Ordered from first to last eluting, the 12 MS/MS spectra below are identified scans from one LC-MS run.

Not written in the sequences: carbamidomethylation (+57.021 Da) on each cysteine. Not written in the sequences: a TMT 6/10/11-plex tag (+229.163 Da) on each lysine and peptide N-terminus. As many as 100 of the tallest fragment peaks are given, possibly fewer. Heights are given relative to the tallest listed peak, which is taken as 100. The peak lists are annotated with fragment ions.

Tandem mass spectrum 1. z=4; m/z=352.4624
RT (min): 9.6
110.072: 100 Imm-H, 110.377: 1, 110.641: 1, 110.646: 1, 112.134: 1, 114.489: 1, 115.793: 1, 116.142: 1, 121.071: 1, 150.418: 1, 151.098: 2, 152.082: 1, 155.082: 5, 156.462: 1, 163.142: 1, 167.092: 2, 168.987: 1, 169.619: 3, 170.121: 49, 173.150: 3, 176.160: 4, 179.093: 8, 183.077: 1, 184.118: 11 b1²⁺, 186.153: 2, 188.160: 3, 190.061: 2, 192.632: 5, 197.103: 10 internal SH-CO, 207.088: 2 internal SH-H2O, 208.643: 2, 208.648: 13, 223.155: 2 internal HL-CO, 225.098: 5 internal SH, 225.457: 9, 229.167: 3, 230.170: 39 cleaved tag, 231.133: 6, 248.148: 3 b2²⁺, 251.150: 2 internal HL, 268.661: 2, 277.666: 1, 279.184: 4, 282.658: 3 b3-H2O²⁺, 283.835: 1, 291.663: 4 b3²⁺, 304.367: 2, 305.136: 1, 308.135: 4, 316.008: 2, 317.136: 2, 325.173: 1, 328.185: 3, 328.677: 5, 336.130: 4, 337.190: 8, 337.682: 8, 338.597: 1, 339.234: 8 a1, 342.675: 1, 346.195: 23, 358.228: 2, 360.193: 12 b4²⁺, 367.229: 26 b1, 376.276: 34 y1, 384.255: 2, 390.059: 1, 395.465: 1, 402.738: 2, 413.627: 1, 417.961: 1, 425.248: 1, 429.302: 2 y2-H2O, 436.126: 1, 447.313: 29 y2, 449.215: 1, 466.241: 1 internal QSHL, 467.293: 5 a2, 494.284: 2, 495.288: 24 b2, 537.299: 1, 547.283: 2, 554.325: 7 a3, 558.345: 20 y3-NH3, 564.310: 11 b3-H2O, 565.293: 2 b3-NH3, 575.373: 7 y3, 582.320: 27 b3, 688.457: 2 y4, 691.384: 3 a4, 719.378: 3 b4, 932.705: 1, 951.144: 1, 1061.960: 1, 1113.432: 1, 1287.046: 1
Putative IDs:
1. HQSHLQAK: 99%

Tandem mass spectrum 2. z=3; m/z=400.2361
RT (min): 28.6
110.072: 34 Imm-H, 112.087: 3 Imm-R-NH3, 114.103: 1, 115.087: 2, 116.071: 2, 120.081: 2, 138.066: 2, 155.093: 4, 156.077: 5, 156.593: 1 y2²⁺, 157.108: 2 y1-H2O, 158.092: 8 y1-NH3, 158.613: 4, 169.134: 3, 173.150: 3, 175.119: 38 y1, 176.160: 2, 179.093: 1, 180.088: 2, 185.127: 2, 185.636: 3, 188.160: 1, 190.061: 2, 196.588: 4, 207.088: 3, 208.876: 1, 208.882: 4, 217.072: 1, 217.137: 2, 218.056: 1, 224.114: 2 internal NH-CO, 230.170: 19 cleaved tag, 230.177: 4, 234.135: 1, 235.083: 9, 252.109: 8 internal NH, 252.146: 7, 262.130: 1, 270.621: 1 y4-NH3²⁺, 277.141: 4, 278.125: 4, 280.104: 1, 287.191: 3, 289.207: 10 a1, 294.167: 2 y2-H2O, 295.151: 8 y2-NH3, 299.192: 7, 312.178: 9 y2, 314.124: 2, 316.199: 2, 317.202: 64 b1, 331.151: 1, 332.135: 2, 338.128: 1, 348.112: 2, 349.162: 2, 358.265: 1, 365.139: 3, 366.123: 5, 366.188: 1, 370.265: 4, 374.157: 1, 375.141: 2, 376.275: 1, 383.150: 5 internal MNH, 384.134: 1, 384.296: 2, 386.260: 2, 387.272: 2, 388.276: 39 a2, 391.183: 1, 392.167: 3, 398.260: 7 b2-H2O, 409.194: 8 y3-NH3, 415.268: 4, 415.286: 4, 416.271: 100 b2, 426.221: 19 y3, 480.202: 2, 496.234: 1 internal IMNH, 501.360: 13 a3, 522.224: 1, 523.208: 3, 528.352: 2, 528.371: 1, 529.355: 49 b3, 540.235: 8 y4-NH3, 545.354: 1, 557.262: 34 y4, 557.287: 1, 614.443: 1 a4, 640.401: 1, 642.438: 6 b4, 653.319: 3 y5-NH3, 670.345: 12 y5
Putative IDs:
1. SVIIMNHR: 99%

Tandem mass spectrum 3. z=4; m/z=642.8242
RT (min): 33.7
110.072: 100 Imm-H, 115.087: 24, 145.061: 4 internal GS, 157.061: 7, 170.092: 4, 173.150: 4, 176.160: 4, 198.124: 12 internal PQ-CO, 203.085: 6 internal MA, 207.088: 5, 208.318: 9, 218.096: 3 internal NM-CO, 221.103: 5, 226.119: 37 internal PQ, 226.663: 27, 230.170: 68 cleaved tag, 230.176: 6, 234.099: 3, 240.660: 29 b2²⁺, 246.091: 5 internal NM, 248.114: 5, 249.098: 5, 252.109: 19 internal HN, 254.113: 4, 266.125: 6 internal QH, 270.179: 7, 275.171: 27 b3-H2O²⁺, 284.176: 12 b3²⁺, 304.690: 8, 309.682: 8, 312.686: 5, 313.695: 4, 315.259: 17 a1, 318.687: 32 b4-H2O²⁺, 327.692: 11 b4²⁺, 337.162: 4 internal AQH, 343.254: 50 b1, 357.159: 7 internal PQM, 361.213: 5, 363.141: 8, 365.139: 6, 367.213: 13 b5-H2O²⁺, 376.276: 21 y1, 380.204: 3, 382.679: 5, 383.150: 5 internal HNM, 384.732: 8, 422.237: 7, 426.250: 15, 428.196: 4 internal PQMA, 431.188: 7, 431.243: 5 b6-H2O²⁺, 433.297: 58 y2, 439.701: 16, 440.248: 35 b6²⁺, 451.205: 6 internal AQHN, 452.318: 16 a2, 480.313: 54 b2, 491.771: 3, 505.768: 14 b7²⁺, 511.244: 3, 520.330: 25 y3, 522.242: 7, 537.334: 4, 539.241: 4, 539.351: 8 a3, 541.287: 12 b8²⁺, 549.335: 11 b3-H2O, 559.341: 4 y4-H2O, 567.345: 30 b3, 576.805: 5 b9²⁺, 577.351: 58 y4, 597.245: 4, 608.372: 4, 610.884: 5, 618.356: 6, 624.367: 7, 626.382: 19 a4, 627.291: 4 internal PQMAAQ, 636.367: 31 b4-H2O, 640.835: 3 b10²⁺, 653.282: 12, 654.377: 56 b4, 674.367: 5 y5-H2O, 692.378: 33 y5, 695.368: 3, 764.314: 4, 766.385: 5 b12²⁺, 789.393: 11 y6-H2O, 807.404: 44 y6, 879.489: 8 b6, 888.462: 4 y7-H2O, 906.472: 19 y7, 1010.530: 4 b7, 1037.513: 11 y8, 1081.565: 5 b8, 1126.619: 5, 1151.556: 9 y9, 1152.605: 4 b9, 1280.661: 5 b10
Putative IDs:
1. LHSSPQMAAQHNMVDDGSGK: 99%

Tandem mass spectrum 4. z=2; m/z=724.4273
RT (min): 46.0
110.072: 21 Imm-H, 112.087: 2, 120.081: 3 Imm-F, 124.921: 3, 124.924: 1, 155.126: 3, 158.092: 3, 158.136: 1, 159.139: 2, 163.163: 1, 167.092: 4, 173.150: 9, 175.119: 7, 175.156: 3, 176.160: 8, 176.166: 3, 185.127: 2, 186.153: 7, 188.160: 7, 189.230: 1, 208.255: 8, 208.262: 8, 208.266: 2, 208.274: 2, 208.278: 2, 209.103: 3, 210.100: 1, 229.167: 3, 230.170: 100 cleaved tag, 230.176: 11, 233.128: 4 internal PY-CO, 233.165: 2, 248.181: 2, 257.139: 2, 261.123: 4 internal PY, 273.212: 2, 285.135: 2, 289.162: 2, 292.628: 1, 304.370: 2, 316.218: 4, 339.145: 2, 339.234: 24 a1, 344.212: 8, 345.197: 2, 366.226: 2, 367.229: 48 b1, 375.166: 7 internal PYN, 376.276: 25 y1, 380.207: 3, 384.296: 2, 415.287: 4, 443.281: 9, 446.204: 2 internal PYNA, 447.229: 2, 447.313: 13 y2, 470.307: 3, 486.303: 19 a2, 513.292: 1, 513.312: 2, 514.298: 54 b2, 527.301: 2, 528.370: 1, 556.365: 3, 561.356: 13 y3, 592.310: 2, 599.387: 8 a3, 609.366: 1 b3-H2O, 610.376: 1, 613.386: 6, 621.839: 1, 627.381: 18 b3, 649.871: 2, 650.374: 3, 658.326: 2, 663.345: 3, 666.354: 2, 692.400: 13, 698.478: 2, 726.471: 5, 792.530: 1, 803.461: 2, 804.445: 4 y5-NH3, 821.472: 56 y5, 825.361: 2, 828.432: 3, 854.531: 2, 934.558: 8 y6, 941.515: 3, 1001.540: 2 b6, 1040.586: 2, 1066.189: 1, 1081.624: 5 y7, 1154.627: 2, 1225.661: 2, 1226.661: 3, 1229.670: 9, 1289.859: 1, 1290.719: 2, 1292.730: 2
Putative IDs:
1. HFIPYNAK: 99%

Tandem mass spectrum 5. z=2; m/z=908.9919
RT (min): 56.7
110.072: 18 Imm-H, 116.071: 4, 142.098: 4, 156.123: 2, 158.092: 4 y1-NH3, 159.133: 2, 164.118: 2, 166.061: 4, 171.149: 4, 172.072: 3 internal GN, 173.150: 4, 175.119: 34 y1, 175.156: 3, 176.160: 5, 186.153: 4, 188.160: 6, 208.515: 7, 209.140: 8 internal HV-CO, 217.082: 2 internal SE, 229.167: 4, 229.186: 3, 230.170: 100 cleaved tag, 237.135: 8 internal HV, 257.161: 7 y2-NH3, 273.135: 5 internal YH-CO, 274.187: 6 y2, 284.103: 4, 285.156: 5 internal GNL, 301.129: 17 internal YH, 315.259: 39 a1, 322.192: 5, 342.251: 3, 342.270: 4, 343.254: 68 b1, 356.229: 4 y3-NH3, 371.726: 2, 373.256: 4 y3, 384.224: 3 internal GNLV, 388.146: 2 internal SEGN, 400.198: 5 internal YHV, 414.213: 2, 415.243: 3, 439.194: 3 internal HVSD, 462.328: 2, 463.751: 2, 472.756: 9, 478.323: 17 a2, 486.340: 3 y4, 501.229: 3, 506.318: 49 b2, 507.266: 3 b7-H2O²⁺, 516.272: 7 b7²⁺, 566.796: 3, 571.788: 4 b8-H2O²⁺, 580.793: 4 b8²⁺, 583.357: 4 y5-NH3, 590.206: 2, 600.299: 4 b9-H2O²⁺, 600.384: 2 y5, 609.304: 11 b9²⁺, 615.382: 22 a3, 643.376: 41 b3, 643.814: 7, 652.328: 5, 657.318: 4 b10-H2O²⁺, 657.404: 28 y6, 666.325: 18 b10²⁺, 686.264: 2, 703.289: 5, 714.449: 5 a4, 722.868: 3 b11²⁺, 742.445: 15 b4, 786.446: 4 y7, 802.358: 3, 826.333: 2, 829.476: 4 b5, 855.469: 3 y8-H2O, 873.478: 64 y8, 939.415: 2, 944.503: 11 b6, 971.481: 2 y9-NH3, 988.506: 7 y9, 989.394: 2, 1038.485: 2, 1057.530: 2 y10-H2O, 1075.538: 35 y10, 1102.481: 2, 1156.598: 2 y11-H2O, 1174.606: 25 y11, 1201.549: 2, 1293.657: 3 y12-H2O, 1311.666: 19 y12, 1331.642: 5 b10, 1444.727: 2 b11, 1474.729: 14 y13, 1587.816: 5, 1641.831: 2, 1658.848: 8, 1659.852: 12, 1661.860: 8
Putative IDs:
1. LYHVSDSEGNLVVR: 99%

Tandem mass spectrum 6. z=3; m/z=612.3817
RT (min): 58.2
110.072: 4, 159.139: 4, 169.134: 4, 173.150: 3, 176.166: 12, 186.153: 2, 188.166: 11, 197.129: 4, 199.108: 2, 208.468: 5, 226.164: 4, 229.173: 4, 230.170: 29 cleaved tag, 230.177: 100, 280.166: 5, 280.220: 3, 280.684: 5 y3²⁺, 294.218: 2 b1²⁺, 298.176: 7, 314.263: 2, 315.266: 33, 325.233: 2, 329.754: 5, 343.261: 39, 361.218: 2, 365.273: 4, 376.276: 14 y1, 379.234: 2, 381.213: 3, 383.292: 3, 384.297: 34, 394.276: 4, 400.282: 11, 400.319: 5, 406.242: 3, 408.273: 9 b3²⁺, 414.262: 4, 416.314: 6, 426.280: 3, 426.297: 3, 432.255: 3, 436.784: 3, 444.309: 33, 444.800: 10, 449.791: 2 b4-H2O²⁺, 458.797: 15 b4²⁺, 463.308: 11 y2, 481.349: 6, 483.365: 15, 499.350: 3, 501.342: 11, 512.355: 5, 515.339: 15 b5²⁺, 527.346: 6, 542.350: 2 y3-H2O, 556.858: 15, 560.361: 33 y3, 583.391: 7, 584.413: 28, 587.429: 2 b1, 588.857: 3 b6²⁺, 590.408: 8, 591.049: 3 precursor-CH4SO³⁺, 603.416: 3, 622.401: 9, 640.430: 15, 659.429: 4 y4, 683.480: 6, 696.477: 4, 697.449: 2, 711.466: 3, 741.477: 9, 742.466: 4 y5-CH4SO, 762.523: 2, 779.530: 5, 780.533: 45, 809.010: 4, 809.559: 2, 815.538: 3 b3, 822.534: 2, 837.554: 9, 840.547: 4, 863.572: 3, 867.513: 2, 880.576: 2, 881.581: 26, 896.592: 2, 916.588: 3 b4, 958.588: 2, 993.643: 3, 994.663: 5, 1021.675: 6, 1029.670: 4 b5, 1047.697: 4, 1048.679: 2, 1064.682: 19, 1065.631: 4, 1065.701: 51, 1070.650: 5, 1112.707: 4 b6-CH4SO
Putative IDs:
1. KVETLM[+15.9949]VPSK: 90%

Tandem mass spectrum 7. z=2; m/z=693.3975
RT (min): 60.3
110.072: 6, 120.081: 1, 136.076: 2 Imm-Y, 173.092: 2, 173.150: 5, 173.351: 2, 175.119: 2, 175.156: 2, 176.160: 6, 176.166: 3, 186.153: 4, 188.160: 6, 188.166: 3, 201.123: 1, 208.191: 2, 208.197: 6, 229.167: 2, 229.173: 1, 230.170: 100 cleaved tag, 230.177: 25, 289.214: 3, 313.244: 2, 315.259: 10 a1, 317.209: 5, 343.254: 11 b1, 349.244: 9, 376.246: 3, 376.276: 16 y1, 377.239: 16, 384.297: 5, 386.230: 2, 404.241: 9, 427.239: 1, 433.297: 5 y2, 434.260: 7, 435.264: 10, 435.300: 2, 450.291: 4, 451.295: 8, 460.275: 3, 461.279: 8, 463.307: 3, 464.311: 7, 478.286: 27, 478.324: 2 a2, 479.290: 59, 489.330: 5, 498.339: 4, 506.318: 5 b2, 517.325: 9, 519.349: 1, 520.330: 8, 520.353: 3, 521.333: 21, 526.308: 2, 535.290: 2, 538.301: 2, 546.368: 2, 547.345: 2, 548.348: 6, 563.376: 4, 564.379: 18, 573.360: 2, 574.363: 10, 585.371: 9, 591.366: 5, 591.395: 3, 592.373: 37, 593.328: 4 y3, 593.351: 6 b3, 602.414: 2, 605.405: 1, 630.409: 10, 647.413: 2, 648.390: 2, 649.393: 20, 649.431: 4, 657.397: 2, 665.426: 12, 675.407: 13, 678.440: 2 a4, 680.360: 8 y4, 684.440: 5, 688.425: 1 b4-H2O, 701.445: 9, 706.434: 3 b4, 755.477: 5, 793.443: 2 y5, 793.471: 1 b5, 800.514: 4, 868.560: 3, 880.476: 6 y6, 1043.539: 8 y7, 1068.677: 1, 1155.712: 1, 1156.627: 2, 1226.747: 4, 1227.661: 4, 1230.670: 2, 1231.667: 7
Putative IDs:
1. IYSLSCGK: 90%

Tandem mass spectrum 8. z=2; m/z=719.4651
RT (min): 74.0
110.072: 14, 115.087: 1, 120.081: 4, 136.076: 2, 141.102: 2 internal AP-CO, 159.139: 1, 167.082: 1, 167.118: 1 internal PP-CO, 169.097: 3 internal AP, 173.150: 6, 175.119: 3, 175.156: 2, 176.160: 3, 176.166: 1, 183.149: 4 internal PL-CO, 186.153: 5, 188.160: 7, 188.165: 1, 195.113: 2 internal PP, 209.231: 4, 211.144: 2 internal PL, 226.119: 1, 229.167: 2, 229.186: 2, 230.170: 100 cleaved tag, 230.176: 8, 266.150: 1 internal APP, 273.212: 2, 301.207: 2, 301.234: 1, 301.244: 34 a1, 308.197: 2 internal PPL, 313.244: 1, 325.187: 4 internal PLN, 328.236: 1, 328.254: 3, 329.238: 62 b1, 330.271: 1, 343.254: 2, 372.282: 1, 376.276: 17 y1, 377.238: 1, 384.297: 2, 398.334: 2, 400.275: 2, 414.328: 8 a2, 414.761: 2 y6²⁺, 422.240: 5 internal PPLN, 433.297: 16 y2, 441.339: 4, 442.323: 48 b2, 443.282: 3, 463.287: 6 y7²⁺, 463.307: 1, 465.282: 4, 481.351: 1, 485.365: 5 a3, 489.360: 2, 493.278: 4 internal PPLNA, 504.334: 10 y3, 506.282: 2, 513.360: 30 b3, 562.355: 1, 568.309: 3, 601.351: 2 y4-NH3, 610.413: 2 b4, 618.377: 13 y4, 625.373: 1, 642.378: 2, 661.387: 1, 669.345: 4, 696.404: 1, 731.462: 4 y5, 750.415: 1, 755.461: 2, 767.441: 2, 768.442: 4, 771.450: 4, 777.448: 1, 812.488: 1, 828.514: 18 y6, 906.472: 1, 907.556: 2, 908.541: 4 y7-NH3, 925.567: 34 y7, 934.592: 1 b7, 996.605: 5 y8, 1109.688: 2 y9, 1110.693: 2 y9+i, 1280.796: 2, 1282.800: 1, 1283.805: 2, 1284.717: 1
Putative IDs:
1. VIAPPLNAGK: 99%

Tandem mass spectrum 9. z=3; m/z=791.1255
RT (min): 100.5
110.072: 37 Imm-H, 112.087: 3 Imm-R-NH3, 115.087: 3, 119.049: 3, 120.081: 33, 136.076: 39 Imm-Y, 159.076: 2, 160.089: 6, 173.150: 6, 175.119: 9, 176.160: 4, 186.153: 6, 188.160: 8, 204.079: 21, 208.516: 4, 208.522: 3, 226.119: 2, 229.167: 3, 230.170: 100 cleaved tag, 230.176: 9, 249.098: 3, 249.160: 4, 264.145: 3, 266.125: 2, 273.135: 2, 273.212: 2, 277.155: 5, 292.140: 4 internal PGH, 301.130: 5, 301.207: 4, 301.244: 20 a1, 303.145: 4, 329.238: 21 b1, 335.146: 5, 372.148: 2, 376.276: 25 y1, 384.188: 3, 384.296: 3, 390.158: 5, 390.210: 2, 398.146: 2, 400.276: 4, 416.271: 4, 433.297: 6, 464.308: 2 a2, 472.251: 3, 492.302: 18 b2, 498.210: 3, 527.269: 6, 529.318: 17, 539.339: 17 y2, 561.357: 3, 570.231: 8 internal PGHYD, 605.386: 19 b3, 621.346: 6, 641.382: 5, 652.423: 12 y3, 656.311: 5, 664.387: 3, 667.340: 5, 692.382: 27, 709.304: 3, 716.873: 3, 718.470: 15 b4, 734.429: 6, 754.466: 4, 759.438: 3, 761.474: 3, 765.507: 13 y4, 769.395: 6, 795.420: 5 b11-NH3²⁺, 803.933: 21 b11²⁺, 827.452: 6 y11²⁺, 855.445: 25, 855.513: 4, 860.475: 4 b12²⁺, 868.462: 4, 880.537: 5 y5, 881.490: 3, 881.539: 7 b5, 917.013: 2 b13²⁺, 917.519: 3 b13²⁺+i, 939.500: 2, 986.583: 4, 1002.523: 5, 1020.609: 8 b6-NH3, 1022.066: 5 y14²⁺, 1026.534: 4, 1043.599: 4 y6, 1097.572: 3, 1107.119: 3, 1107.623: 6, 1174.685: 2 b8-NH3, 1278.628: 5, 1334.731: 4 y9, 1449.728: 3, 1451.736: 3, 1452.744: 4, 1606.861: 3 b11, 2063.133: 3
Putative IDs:
1. VYLLYRPGHYDILYK: 99%

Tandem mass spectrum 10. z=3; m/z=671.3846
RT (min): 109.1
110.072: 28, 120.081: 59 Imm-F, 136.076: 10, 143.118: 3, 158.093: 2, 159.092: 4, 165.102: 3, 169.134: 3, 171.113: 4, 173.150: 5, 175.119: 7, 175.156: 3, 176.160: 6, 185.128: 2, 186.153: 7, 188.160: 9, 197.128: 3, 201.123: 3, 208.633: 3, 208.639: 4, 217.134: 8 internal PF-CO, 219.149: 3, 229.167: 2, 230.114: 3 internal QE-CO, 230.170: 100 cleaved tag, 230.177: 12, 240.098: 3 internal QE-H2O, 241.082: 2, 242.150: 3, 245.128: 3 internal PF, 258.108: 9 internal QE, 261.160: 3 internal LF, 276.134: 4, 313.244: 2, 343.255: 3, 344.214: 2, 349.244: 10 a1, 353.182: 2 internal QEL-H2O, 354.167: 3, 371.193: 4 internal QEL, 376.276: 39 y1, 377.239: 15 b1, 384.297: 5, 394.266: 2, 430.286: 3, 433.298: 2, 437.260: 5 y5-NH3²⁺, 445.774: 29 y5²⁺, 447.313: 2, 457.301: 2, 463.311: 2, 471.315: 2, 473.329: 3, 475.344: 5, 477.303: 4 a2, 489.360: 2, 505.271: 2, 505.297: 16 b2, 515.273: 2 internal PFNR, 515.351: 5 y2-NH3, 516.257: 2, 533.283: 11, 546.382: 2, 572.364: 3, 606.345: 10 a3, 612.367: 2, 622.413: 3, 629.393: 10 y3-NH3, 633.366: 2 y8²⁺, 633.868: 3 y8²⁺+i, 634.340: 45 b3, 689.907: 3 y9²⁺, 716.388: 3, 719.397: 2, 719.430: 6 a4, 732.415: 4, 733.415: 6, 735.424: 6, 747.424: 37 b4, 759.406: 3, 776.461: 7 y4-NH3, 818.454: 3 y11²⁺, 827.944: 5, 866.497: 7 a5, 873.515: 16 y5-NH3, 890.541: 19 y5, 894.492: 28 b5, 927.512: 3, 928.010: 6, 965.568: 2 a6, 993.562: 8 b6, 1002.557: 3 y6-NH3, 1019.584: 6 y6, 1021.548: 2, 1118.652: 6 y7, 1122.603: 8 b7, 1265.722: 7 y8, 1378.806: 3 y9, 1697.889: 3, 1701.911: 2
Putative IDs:
1. FQELFVEPFNRK: 99%

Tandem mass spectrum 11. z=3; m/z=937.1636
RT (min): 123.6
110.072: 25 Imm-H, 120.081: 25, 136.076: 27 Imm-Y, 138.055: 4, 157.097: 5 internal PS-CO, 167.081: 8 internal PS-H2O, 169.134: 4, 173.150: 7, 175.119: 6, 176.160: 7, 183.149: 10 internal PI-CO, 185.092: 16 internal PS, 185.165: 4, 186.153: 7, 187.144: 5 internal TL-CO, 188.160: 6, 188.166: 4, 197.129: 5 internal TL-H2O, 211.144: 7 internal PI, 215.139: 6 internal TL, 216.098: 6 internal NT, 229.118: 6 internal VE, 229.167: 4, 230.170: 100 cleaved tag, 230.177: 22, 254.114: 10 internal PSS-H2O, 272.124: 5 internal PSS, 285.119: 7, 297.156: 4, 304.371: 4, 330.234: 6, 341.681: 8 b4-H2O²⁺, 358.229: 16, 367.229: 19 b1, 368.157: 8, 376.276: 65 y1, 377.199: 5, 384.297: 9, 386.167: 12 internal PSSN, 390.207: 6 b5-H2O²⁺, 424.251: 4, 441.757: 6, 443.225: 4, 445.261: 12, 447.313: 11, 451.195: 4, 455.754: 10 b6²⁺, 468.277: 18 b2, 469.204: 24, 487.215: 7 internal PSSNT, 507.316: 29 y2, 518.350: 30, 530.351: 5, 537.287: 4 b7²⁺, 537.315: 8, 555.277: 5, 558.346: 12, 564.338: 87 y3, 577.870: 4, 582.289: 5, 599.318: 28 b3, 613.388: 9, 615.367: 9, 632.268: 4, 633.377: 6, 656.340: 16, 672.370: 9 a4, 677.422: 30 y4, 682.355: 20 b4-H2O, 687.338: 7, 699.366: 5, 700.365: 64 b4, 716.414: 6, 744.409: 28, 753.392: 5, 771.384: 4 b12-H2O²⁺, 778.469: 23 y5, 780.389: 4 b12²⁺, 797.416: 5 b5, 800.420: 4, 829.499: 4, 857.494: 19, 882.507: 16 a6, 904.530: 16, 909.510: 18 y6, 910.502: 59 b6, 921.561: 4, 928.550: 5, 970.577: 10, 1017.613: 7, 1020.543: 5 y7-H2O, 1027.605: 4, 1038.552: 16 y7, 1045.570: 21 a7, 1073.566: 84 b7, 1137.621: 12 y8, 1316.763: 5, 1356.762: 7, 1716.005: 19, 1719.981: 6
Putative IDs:
1. HTMTPIYPSSNTLVEMTLGMK: 99%

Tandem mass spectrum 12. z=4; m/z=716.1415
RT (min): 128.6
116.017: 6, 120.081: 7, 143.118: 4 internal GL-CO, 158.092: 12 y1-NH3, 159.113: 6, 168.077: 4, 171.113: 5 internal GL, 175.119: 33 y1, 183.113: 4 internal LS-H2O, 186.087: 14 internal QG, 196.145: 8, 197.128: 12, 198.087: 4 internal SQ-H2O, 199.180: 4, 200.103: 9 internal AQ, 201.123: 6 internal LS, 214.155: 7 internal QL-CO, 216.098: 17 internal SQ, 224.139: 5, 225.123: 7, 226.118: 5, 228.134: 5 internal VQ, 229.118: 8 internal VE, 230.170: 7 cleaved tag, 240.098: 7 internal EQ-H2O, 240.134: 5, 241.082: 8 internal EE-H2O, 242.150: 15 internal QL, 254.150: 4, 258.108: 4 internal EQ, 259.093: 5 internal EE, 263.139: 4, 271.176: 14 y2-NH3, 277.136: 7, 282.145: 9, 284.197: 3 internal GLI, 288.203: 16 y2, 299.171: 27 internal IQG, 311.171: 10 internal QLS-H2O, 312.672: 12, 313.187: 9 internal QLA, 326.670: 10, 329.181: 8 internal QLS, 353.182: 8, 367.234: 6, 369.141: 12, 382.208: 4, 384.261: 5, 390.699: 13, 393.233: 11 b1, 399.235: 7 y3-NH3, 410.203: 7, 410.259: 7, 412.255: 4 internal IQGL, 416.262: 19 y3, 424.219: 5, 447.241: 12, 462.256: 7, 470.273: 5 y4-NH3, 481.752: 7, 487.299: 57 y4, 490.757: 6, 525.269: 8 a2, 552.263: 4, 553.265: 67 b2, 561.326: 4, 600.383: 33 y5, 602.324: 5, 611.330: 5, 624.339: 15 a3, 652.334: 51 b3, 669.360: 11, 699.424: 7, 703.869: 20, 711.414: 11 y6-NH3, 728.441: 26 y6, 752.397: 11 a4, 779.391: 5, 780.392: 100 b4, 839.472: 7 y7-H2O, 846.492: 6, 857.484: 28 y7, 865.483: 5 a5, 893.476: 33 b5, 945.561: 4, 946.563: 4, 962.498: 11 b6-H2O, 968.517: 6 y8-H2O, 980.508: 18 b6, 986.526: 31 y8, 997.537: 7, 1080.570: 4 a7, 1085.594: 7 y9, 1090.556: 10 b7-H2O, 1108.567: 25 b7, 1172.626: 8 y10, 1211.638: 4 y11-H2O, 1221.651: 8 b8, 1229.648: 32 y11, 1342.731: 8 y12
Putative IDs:
1. YCVQLSQIQGLIGSVEEQLAQLR: 99%

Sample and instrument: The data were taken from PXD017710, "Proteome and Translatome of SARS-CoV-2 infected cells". Species of origin: Homo sapiens. Methanol/chloroform precipitation, urea lysis, LysC/trypsin digestion, C18 SepPak desalting, TMT labelling, pooling, high-pH reversed-phase fractionation (8 fractions); Q Exactive HF. Sample details: run type: fraction series; material: cells; fraction: 7. Digestion protease: trypsin. Data were collected with HCD fragmentation on Q Exactive HF.